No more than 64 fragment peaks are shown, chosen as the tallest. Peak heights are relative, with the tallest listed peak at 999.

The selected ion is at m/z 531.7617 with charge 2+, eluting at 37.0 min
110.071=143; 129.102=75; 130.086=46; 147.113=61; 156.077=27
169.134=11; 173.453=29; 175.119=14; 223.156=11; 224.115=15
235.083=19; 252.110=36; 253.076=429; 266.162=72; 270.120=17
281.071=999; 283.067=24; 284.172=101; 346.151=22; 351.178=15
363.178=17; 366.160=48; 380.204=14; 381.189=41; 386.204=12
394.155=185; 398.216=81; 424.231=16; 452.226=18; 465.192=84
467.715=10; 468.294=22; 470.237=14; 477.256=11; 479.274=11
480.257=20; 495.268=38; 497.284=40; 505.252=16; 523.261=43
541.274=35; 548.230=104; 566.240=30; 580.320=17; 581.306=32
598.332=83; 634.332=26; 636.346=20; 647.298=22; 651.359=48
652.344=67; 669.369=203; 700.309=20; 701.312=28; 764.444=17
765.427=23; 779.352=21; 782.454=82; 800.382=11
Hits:
1. C[+39.9949]HIATVNHK, probability 0.70
Matched peaks: 147.11 y1; 284.17 y2; 398.22 y3; 497.28 y4; 598.33 y5; 669.37 y6; 782.45 y7; 281.07 b2; 394.16 b3; 465.19 b4; 566.24 b5; 779.35 b7; 129.10 y1-H2O; 130.09 y1-NH3; 266.16 y2-H2O; 380.20 y3-H2O; 381.19 y3-NH3; 479.27 y4-H2O; 480.26 y4-NH3; 580.32 y5-H2O; 581.31 y5-NH3; 651.36 y6-H2O; 652.34 y6-NH3; 764.44 y7-H2O; 765.43 y7-NH3; 548.23 b5-H2O; 647.30 b6-H2O; 253.08 a2; 366.16 a3; 224.12 internal NH-CO; 252.11 internal NH; 351.18 internal VNH; 386.20 internal ATVN; 452.23 internal TVNH; 110.07 immonium H

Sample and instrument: Sampled organism(s): Fusobacterium nucleatum subsp. nucleatum ATCC 23726. Conditions of this sample: strain: ATCC 23726; material: cells; genome: NZ_CP028109.1. The proteins had been digested by trypsin. The fragmentation method was HCD, and the measurements were made on Orbitrap Fusion.